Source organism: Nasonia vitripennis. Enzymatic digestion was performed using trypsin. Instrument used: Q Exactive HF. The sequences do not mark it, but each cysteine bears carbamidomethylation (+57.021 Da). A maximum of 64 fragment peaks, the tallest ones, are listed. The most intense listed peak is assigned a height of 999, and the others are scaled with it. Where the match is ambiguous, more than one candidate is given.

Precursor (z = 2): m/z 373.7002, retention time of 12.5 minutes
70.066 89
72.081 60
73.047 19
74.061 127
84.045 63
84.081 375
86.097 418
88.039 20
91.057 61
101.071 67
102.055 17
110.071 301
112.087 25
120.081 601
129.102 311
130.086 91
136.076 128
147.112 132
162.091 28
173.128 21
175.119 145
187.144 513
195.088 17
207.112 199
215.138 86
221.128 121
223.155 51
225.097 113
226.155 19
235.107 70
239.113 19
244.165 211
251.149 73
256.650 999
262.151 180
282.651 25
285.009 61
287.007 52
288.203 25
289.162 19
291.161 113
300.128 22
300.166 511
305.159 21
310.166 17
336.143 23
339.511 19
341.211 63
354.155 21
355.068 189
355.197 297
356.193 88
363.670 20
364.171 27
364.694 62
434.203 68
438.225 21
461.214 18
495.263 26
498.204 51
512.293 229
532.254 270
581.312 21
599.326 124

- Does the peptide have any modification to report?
  No reportable modification.

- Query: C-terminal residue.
  It is lysine (K).

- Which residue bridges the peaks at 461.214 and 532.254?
  Gap of 71.040 observed, consistent with residue mass 71.037 for alanine (A).

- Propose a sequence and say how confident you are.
  TLAGCPK, 90%

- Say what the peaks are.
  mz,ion
147.112,y1
244.165,y2
461.214,y4
532.254,y5
215.138,b2
129.102,y1-H2O
130.086,y1-NH3
226.155,y2-H2O
74.061,a1
187.144,a2
364.694,parent-H2O^2
70.066,P immonium
84.081,K-NH3 immonium
86.097,L/I immonium

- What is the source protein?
  Aminopeptidase (A0A7M7GI85), residues 829 to 835 (shared; other genes: 1).

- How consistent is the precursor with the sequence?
  Calculated m/z: 373.6969; error: +8.8 ppm.

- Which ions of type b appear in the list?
  b2.